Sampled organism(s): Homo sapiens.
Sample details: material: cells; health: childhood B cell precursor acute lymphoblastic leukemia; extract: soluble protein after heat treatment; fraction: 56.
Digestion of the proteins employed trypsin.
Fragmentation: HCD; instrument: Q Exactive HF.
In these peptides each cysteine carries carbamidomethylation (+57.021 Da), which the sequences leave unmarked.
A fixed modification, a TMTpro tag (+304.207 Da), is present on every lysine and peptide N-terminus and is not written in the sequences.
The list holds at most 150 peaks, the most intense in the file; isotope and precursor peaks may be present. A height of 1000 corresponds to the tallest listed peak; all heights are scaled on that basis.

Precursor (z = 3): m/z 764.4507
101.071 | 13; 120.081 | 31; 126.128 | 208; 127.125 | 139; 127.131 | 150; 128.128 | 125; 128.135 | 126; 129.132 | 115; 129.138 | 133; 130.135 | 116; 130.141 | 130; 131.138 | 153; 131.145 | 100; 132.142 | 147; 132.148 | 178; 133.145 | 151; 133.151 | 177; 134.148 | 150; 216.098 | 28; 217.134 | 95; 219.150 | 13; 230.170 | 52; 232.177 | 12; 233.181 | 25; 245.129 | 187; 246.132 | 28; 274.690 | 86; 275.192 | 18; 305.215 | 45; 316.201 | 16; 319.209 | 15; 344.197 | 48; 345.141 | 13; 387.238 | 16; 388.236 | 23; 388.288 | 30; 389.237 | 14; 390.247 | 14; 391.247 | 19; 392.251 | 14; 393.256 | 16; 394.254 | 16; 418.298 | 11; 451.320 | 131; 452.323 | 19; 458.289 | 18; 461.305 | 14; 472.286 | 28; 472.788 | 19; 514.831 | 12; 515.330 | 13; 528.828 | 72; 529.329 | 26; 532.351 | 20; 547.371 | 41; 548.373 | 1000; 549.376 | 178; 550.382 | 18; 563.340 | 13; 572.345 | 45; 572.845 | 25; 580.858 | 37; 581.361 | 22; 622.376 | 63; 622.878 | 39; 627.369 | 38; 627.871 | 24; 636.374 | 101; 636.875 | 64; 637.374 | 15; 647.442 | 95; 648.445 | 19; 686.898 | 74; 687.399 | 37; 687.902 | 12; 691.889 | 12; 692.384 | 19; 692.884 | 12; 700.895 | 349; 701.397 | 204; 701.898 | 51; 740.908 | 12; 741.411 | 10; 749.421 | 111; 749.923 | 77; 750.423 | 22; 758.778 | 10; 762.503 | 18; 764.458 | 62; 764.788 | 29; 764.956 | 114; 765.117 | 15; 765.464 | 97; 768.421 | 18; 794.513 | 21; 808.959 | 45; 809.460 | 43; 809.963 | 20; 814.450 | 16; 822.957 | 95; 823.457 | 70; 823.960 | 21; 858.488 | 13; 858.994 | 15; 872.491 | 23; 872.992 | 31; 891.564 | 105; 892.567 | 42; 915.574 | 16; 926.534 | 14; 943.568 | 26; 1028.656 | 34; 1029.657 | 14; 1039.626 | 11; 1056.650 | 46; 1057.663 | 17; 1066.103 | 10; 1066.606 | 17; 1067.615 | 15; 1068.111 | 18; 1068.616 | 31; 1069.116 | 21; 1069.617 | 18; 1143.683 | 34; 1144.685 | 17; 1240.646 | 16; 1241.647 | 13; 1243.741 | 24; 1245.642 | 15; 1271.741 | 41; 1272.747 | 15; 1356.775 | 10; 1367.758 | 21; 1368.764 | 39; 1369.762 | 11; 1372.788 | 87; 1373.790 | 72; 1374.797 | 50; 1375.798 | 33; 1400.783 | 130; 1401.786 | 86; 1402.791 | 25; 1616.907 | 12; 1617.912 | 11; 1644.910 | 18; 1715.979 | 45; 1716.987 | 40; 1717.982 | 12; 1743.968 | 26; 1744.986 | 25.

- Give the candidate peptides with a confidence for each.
  ARPNTVISQEPFVPK (prob. 0.99)

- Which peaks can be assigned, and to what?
  - 101.071: imm. Q
- 120.081: imm. F
- 126.128: reporter
- 127.125: reporter
- 127.131: reporter
- 128.128: reporter
- 128.135: reporter
- 129.132: reporter
- 129.138: reporter
- 130.135: reporter
- 130.141: reporter
- 131.138: reporter
- 131.145: reporter
- 132.142: reporter
- 132.148: reporter
- 133.145: reporter
- 133.151: reporter
- 134.148: reporter
- 216.098: NT internal
- 217.134: PF-CO internal
- 245.129: PF internal
- 246.132: PF internal isotope
- 274.690: y2 2+
- 275.192: y2 2+ isotope
- 305.215: tag ion
- 344.197: PFV internal
- 345.141: SQE internal
- 451.320: y1
- 452.323: y1 isotope
- 472.286: b6 2+
- 472.788: b6 2+ isotope
- 515.330: b2-NH3
- 528.828: b7 2+
- 529.329: b7 2+ isotope
- 532.351: b2
- 548.373: y2
- 549.376: y2 isotope
- 550.382: y2 2nd isotope
- 563.340: b8-H2O 2+
- 572.345: b8 2+
- 572.845: b8 2+ isotope
- 627.369: b9-H2O 2+
- 627.871: b9-H2O 2+ isotope
- 636.374: b9 2+
- 636.875: b9 2+ isotope
- 637.374: b9 2+ 2nd isotope
- 647.442: y3
- 648.445: y3 isotope
- 691.889: b10-H2O 2+
- 692.384: b10-NH3 2+
- 692.884: b10-NH3 2+ isotope
- 700.895: b10 2+
- 701.397: b10 2+ isotope
- 701.898: b10 2+ 2nd isotope
- 740.908: b11-NH3 2+
- 741.411: b11-NH3 2+ isotope
- 749.421: b11 2+
- 749.923: b11 2+ isotope
- 750.423: b11 2+ 2nd isotope
- 758.778: p-NH3 3+
- 794.513: y4
- 814.450: b12-NH3 2+
- 822.957: b12 2+
- 823.457: b12 2+ isotope
- 823.960: b12 2+ 2nd isotope
- 872.491: b13 2+
- 872.992: b13 2+ isotope
- 891.564: y5
- 892.567: y5 isotope
- 915.574: a6
- 926.534: b6-NH3
- 943.568: b6
- 1028.656: a7
- 1029.657: a7 isotope
- 1039.626: b7-NH3
- 1056.650: b7
- 1143.683: b8
- 1144.685: b8 isotope
- 1243.741: a9
- 1271.741: b9
- 1272.747: b9 isotope
- 1372.788: a10
- 1373.790: a10 isotope
- 1374.797: a10 2nd isotope
- 1375.798: a10 3rd isotope
- 1400.783: b10
- 1401.786: b10 isotope
- 1402.791: b10 2nd isotope
- 1616.907: a12
- 1617.912: a12 isotope
- 1644.910: b12
- 1715.979: a13
- 1716.987: a13 isotope
- 1717.982: a13 2nd isotope
- 1743.968: b13